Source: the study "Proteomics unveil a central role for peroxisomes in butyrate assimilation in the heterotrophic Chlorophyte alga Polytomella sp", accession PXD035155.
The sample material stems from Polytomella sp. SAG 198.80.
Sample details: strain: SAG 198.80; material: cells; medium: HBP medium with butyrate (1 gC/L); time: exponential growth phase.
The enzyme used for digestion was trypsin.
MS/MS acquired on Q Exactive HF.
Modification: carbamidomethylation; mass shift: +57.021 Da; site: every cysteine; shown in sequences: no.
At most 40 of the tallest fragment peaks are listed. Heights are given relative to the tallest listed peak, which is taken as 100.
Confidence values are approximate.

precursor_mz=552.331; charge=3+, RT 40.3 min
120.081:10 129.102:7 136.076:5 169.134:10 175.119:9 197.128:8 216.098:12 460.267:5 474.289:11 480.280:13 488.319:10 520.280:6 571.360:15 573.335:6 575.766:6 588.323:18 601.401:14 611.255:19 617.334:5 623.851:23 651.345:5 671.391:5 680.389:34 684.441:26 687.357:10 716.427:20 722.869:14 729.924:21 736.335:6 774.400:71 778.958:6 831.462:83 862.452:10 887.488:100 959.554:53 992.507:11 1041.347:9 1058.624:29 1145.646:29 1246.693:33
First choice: VPVLTSVKDDLTVLR [almost certain]
Intensity explained: 51% | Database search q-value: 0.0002 | Neutral mass: 1653.971 Da
Annotation: y1 (175.119), y4 (488.319), y5 (601.401), y6 (716.427), y7 (831.462), y8 (959.554), y8++ (480.280), y9 (1058.624), y10 (1145.646), y10++ (573.335), y11 (1246.693), y11++ (623.851), y12++ (680.389), y13++ (729.924), b2 (197.128), y12-H2O++ (671.391), a2 (169.134)